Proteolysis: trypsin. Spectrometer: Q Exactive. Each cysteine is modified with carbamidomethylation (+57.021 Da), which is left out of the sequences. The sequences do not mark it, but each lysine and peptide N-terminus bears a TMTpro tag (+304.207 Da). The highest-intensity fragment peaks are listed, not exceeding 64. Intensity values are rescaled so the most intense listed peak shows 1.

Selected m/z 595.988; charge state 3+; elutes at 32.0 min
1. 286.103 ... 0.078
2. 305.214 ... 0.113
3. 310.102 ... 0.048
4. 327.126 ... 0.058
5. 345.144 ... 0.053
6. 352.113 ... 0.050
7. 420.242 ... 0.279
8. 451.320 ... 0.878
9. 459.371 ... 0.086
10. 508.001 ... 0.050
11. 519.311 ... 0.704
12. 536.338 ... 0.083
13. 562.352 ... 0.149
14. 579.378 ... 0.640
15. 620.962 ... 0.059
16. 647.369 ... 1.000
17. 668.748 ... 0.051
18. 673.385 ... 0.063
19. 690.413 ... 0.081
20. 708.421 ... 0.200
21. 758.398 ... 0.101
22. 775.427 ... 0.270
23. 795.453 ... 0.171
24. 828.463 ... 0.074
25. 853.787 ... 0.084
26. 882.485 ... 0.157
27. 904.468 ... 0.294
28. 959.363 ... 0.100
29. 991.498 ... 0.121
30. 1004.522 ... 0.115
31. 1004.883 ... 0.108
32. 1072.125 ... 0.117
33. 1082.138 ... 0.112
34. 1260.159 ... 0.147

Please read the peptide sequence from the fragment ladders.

The neutral mass of the precursor (m/z 595.988, 3+) is 1784.942 Da.

y series, read from the C-terminus, starting from water plus a proton (19.018):
y1 451.320: +432.302 = K(+304.21)
y2 579.378: +128.058 = Q
y3 708.421: +129.043 = E
y4 795.453: +87.032 = S
y5 882.485: +87.032 = S
Last y -> MH+ (whole peptide): 903.46 = a gap (residues unknown)

b series | from N-terminus | start H+ (1.007):
b1 420.242: +419.235 = D with the terminal +304.21
b2 519.311: +99.069 = V
b3 647.369: +128.058 = Q
b4 775.427: +128.058 = Q
b5 904.468: +129.041 = E
b6 991.498: +87.030 = S

Result: DVQQESSEQK, 1784.940 Da (calculated).

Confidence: 0.99
Labelled peaks: y1 (451.320) | y2 (579.378) | y3 (708.421) | y4 (795.453) | y5 (882.485) | b1 (420.242) | b2 (519.311) | b3 (647.369) | b4 (775.427) | b5 (904.468) | b6 (991.498) | y2-NH3 (562.352) | y3-H2O (690.413) | b4-NH3 (758.398) | cleaved tag (305.214)